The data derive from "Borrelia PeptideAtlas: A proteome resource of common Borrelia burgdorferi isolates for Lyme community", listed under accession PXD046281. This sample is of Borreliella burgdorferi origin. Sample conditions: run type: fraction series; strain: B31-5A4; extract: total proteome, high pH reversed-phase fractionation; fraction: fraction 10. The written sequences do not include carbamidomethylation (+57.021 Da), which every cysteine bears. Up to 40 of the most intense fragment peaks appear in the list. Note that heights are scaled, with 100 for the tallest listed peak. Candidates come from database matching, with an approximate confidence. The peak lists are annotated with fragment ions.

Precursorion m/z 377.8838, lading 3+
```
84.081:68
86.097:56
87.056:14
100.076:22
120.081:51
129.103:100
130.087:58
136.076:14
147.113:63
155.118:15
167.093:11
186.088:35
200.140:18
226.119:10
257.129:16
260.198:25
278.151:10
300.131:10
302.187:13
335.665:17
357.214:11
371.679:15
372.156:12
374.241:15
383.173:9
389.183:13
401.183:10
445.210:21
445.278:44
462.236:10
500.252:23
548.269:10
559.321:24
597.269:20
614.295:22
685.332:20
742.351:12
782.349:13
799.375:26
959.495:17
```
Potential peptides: no confident match